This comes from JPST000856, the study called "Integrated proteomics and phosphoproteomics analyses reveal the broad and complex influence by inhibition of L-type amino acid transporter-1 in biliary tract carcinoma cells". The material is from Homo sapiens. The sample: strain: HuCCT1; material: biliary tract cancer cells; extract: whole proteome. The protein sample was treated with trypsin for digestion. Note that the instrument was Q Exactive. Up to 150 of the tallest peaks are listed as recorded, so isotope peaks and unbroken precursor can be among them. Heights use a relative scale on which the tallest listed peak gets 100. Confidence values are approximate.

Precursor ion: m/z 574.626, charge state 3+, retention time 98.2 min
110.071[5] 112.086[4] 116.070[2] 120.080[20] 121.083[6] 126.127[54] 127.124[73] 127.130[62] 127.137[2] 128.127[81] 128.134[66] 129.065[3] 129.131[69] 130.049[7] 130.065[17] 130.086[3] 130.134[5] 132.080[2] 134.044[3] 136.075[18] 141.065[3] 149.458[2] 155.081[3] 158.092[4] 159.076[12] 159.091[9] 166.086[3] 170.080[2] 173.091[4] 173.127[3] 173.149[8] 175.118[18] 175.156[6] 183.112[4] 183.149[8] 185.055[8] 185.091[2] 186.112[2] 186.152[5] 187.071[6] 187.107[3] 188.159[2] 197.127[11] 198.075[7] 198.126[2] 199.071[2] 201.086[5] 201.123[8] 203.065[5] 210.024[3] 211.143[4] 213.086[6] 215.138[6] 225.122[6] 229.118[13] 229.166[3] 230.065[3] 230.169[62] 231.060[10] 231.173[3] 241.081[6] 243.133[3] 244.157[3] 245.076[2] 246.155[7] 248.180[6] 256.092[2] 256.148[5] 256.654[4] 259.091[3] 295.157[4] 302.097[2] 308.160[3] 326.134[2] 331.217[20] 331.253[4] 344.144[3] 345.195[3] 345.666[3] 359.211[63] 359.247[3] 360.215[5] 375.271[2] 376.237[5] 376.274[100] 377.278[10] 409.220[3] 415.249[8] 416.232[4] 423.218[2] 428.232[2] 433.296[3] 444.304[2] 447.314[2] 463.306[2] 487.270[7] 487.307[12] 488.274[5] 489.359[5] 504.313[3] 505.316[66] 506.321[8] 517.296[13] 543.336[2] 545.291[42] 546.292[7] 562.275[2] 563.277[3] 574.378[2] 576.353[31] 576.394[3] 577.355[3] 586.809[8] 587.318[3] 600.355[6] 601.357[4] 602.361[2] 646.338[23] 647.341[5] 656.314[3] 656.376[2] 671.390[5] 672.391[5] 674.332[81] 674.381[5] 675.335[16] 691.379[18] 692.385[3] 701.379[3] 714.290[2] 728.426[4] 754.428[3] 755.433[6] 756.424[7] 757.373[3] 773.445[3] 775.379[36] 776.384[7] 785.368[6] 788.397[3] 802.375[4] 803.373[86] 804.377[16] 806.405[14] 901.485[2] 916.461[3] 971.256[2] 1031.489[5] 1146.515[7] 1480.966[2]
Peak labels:
mz,ion
376.274,y1+ +K[TMT6plex]
505.316,y2+ +E
576.353,y3+ +A
691.379,y4+ +D
806.405,y5+ +D
359.211,b1+ +[TMT6plex]-E
545.291,b2+ +W
674.332,b3+ +Q[Deamidated]
803.373,b4+ +E
916.461,b5+ +L
1031.489,b6+ +D
1146.515,b7+ +D
359.247,y1-NH3+
487.307,y2-H2O+
244.157,y2-H2O++
788.397,y5-H2O+
901.485,y6-H2O+
785.368,b4-H2O+
331.217,a1+
517.296,a2+
646.338,a3+
775.379,a4+
159.076,int. DA-CO
173.091,int. AE-CO
187.071,int. DA
201.086,int. AE
201.123,int. LD-CO
203.065,int. DD-CO
215.138,int. EL-CO
225.122,int. EL-H2O
229.118,int. LD
231.060,int. DD
241.081,int. Q[Deamidated]E-H2O
243.133,int. EL
259.091,int. Q[Deamidated]E
302.097,int. DDA
344.144,int. LDD
159.091,immonium W
230.169,intact tag
126.127,reporter ion
127.124,reporter ion
127.130,reporter ion
127.137,reporter ion
128.127,reporter ion
128.134,reporter ion
129.131,reporter ion
130.134,reporter ion
231.173,intact tag M+1
360.215,b1+ M+1
377.278,y1+ M+1
506.321,y2+ M+1
546.292,b2+ M+1
577.355,y3+ M+1
647.341,a3+ M+1
675.335,b3+ M+1
692.385,y4+ M+1
776.384,a4+ M+1
804.377,b4+ M+1
What it could be:
  [TMT6plex]-EWQ[Deamidated]ELDDAEK[TMT6plex] - 99%
Modifications: a TMT 6/10/11-plex tag on the N-terminus, deamidation on Q3 and a TMT 6/10/11-plex tag on K10
Share of listed intensity explained: 76%
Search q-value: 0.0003
From protein: 26S proteasome non-ATPase regulatory subunit 2 (PSMD2, Q13200)
Residues: 169-178
Taxon: Homo sapiens
Neutral mass: 1720.856 Da
Residues the ladder does not order: none